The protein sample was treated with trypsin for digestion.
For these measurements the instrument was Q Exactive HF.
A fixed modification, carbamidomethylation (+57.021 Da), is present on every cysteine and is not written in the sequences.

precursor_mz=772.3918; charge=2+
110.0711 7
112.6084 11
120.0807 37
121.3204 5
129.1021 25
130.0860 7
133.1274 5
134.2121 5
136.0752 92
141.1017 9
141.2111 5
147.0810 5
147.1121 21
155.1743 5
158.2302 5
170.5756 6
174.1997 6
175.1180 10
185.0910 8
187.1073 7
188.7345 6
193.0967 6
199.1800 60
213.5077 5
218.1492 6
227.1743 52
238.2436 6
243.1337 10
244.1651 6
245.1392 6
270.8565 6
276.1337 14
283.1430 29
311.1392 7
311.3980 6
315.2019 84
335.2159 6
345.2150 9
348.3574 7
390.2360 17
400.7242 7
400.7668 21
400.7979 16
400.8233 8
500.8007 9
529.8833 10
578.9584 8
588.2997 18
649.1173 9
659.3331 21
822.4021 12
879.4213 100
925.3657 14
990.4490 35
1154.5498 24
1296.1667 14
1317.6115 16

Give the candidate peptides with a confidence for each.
{"LLYFQGYATGDPAK": "99%"}

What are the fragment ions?
879.4213 -> y9; 136.0752 -> immonium Y; 315.2019 -> y3; 199.1800 -> a2; 227.1743 -> b2; 120.0807 -> immonium F; 990.4490 -> y10-NH3; 283.1430 -> int(YF-CO); 129.1021 -> y1-H2O; 1154.5498 -> y11; 659.3331 -> y7; 147.1121 -> y1; 588.2997 -> y6; 390.2360 -> b3; 1317.6115 -> y12; 276.1337 -> int(FQ); 822.4021 -> y8; 311.1392 -> int(YF); 130.0860 -> y1-NH3; 218.1492 -> y2